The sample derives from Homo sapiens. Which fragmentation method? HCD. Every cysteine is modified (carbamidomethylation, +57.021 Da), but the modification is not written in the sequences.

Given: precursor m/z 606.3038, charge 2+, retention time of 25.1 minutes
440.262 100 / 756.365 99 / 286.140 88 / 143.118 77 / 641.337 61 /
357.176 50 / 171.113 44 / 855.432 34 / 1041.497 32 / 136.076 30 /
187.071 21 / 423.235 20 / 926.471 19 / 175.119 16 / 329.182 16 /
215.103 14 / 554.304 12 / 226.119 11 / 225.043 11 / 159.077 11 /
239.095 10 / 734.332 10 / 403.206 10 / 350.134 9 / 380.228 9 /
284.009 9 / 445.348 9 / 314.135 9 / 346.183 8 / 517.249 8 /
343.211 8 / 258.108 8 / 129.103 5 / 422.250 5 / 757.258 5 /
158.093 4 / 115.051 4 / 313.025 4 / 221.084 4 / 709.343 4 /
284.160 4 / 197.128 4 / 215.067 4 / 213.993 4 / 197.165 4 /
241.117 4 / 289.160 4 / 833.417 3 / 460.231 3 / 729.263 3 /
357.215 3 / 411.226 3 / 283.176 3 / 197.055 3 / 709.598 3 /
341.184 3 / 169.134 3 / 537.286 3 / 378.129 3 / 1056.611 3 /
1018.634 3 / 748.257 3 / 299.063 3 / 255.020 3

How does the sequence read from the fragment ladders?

Precursor neutral mass is 1210.593 Da (m/z 606.3038, charge state 2+).

y ladder from the C-terminus, baseline water + proton = 19.018:
y1 175.119: +156.101 = R
y3 343.211: +168.092 = possibly A + P (order not shown)
y4 440.262: +97.051 = P
y5 554.304: +114.042 = N
y6 641.337: +87.033 = S
y7 756.365: +115.028 = D
y8 855.432: +99.067 = V
y9 926.471: +71.039 = A
y10 1041.497: +115.026 = D
How far from the last y ion to MH+? 170.10 = possibly A + V, or G + L/I (order not shown)

b series, reading in from the N-terminus, initial value a proton (1.007):
b2 171.113: +170.106 = possibly A + V, or G + L/I (order not shown)
b3 286.140: +115.027 = D
b4 357.176: +71.036 = A

The steps fix [170.106 Da]DAVDSNP[168.092 Da]R, where a mass stands for residues that they leave open.

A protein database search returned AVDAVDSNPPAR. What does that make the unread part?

Gap 170.106 -> AV (170.106)
Gap 168.092 -> PA (168.090)
The whole peptide comes to 1210.594 Da, against 1210.593 measured.

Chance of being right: 99%
Fragment annotation:
143.118,a2+
158.093,y1-NH3+
159.077,int. DA-CO
171.113,b2+
175.119,y1+
187.071,int. DA
215.103,int. VD
286.140,b3+
329.182,a4+
343.211,y3+
357.176,b4+
422.250,y4-H2O+
423.235,y4-NH3+
440.262,y4+
554.304,y5+
641.337,y6+
756.365,y7+
855.432,y8+
926.471,y9+
1041.497,y10+